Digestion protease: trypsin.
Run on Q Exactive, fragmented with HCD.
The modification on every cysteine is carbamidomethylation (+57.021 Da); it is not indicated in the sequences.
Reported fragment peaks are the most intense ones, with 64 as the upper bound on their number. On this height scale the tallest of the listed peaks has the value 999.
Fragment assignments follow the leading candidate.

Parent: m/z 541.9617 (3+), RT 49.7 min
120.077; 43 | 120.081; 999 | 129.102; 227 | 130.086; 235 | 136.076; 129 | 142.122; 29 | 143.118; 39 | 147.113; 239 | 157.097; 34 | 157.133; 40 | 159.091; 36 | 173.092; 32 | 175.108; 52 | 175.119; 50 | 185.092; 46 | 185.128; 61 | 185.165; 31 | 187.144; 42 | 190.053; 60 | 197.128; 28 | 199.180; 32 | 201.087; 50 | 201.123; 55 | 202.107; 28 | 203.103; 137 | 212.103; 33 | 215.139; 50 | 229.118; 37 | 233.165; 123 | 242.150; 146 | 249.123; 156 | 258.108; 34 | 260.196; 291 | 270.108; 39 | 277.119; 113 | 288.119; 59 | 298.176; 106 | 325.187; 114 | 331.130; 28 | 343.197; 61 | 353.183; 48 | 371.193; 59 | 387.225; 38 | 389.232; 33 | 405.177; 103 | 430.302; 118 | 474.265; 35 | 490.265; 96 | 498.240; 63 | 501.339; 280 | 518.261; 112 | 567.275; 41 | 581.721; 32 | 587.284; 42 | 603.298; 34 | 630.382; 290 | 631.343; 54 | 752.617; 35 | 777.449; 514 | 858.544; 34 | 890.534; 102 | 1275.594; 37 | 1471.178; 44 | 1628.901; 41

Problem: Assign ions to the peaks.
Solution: 120.081 F immonium; 129.102 y1-H2O+; 130.086 y1-NH3+; 147.113 y1+; 157.133 LA-CO internal; 173.092 AE-CO internal; 175.108 a2+; 185.092 b2-H2O+; 185.128 LA internal; 187.144 y3++; 197.128 TL-H2O internal; 201.087 AE internal; 203.103 b2+; 215.139 TL internal; 242.150 AGI internal; 249.123 FE-CO internal; 258.108 EAG internal; 260.196 y2+; 270.108 AES-H2O internal; 277.119 FE internal; 288.119 AES internal; 298.176 b3-H2O+; 371.193 EAGI internal; 387.225 b4+; 389.232 y7++; 405.177 FEAG internal; 430.302 y4+; 501.339 y5+; 603.298 b6+; 630.382 y6+; 777.449 y7+; 890.534 y8+

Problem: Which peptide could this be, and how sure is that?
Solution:
- TTLAESMLFEAGIIK: very strong

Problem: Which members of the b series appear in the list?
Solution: b2, b4 and b6.